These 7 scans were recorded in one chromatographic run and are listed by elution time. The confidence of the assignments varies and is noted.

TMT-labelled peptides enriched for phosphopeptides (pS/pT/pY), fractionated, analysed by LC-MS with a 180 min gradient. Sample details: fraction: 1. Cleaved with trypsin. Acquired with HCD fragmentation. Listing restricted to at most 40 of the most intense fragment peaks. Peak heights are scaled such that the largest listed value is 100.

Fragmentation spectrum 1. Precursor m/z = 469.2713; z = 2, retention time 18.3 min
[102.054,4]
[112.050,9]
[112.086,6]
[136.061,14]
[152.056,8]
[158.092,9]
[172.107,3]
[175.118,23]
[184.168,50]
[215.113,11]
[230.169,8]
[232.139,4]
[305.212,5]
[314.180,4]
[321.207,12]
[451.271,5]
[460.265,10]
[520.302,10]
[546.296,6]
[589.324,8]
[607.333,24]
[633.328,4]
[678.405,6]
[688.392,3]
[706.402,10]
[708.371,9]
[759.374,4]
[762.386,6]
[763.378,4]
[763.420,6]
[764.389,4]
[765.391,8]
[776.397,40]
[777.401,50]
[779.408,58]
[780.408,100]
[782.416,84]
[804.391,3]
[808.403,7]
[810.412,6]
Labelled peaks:
immonium R-NH3	112.086
y1-NH3	158.092
y1	175.118
y2-NH3	215.113
y2	232.139
cleaved tag	305.212
y3-NH3	314.180
parent-H2O++	460.265
b3	520.302
y6	546.296
b4-H2O	589.324
b4	607.333
a5	678.405
b5-H2O	688.392
b5	706.402
b6	763.420
What it could be:
1) [+304.2071]-SGASVGR (almost certain)
Elemental formula: C32[13C]7H69N11[15N]2O13; Intensity explained: 22%

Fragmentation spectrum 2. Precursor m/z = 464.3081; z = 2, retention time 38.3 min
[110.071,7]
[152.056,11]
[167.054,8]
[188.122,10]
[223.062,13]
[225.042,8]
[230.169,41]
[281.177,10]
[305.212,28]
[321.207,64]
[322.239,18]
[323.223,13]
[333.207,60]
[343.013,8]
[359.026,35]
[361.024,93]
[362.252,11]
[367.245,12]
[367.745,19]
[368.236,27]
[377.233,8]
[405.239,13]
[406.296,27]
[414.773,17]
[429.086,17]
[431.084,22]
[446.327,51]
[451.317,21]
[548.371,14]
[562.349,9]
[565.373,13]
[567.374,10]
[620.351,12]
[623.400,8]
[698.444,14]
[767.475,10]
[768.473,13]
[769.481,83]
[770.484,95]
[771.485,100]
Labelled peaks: no ion series assigned
What it could be: unknown

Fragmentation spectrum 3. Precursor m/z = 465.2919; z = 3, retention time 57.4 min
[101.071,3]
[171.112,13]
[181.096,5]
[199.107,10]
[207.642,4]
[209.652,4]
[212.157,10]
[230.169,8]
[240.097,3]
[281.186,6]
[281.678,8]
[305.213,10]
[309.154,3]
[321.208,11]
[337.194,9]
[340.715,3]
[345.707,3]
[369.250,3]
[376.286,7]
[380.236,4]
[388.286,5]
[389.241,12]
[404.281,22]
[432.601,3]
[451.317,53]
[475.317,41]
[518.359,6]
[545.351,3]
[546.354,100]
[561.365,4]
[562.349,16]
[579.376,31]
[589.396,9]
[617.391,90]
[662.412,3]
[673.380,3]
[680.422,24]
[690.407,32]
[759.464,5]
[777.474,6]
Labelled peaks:
immonium Q	101.071
internal PT-CO	171.112
internal PT-H2O	181.096
internal PT	199.107
y2-NH3++	281.678
cleaved tag	305.213
y3++	340.715
a1	376.286
y4-H2O++	380.236
y4++	389.241
b1	404.281
y1	451.317
b2	475.317
a3	518.359
b3	546.354
y2-H2O	561.365
y2-NH3	562.349
y2	579.376
a4	589.396
b4	617.391
y3-H2O	662.412
y3	680.422
y4-H2O	759.464
y4	777.474
What it could be:
1) [+304.2071]-VAAAPTQK[+304.2071] (almost certain)
Elemental formula: C50[13C]14H110N12[15N]4O17; Intensity explained: 82%

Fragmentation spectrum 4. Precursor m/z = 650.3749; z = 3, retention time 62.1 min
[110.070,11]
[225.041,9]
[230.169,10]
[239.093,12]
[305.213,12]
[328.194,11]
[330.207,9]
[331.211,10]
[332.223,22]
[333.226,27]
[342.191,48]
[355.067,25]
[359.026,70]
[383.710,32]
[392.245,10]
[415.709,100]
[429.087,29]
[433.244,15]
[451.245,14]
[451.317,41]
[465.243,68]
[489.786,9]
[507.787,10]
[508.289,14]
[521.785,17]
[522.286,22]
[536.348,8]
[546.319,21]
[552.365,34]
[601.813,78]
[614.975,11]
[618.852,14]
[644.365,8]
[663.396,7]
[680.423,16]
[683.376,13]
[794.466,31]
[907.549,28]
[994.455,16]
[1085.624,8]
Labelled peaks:
immonium H	110.070
cleaved tag	305.213
b4++	342.191
b1	392.245
b5++	415.709
y1	451.317
b6++	465.243
b7++	521.785
b7++ isotope	522.286
b3	546.319
y2	552.365
parent-H2O+++	644.365
y3-NH3	663.396
y3	680.423
b4	683.376
y4	794.466
y5	907.549
What it could be:
1) [+304.2071]-SPGHM[+15.9949]VILNQTK[+304.2071] (almost certain)
Elemental formula: C73[13C]14H147N19[15N]4O24S; Intensity explained: 51%

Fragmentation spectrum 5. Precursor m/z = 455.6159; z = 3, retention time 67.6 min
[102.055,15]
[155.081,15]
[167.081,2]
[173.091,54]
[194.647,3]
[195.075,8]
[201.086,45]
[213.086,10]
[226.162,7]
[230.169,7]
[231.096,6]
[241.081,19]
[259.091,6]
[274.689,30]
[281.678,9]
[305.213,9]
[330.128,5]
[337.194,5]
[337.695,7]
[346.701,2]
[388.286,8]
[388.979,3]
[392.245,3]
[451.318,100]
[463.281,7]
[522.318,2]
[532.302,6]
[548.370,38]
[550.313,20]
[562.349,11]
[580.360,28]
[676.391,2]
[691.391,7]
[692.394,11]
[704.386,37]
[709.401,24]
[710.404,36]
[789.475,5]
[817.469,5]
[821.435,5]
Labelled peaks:
internal PG	155.081
y1++	226.162
y2++	274.689
cleaved tag	305.213
b1	392.245
y1	451.318
b2	463.281
a3	522.318
b3-H2O	532.302
y2	548.370
b3	550.313
a5	676.391
b5	704.386
a6	789.475
b6	817.469
What it could be:
1) [+304.2071]-SASPGLPK[+304.2071] (almost certain)
Elemental formula: C49[13C]14H107N11[15N]4O17; Intensity explained: 46%

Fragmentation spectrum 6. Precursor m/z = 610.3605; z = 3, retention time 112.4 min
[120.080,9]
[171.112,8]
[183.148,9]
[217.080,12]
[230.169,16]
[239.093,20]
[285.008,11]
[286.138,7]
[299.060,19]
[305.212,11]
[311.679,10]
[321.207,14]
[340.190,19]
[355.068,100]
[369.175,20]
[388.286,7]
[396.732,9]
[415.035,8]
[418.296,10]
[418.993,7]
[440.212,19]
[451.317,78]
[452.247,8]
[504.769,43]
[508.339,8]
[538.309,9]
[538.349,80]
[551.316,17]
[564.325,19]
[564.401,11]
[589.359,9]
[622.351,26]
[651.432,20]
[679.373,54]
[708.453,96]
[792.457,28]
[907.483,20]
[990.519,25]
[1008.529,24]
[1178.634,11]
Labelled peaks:
internal VA	171.112
internal DT	217.080
internal GLD	286.138
cleaved tag	305.212
y1	451.317
b1	452.247
y2	538.349
b2	551.316
b3	622.351
y3	651.432
b4	679.373
y4	708.453
b5	792.457
b6	907.483
b7-H2O	990.519
b7	1008.529
b9	1178.634
What it could be:
1) [+304.2071]-M[+15.9949]VAGLDTIGLSK[+304.2071] (almost certain)
Elemental formula: C68[13C]14H143N15[15N]4O24S; Intensity explained: 56%

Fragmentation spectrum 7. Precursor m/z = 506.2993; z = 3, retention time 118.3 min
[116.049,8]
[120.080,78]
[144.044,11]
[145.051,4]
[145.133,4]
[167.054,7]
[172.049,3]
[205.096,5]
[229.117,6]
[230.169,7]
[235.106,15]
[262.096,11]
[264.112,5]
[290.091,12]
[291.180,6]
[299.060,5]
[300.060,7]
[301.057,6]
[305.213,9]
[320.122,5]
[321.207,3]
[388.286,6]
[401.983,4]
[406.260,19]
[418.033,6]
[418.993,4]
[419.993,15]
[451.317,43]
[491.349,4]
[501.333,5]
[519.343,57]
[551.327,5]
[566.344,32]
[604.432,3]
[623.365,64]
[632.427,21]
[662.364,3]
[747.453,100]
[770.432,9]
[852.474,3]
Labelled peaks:
immonium F	120.080
internal FG	205.096
internal LD	229.117
cleaved tag	305.213
internal DFG	320.122
b1	406.260
y1	451.317
a2	491.349
b2-H2O	501.333
b2	519.343
y2	566.344
a3	604.432
y3	623.365
b3	632.427
b4	747.453
y4	770.432
What it could be:
1) [+304.2071]-TLLDFGDK[+304.2071] (almost certain)
Elemental formula: C57[13C]14H115N11[15N]4O20; Intensity explained: 74%